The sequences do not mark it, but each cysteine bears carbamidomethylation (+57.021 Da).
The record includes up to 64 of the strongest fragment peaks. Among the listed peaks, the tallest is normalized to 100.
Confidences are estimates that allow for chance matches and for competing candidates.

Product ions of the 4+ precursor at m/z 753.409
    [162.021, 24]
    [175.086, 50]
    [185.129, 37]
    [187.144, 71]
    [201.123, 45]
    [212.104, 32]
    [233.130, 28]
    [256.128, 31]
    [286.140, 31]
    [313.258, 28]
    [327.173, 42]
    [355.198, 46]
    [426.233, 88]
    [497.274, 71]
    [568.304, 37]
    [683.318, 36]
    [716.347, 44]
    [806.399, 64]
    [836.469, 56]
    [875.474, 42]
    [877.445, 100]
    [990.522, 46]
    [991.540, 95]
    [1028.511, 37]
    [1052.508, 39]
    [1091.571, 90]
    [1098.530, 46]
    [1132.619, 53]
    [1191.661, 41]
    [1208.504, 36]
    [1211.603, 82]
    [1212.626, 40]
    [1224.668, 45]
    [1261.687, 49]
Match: LTFEEHINNIKPSIIAVTLACEELKK 90%
Molecular formula: C135H224N34O41S; Calculated monoisotopic mass: 3009.6209 Da; Explained intensity: 38%; Cleavages seen: 8 of 25; Protein match: Protein diaphanous homolog 2 (DIAPH2, O60879); Residues: 801-826; Taxon: Homo sapiens
Identified fragments:
806.399: y6
877.445: y7 +A
990.522: y8 +L
1091.571: y9 +T
1261.687: y11 +AV
836.469: y15²⁺
1098.530: b9
1211.603: b10 +I
875.474: b15²⁺
187.144: a2

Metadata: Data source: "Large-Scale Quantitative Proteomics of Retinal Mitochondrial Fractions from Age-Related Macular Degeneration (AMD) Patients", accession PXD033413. The sample is from Homo sapiens. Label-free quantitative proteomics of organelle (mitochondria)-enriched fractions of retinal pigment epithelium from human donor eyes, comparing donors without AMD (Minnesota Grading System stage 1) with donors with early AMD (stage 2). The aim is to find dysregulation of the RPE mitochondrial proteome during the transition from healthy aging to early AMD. Digestion: trypsin. For these measurements the instrument was Orbitrap Fusion Lumos.